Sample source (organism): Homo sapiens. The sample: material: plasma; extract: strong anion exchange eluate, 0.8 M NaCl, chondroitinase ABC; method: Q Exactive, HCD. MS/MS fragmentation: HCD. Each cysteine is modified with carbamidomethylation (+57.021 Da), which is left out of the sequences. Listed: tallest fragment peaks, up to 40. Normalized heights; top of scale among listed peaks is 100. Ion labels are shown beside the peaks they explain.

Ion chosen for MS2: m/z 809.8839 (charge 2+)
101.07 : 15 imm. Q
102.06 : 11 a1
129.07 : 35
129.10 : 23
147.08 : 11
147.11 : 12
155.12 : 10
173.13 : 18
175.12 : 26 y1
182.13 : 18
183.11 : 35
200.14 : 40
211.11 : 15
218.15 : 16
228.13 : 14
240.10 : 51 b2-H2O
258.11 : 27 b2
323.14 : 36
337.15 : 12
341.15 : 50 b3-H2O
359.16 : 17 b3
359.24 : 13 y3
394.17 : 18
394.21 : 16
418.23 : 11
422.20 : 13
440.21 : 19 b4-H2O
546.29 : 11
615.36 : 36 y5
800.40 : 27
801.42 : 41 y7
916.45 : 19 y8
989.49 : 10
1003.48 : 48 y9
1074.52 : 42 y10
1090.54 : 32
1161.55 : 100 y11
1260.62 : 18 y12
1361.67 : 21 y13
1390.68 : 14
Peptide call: EQTVSASDADQQALR [90%]
Calculated mass: 1617.7594 Da
Precursor mass error: -3.8 ppm
Share of listed intensity explained: 55%
Bond coverage: 10 of 14
Species: Homo sapiens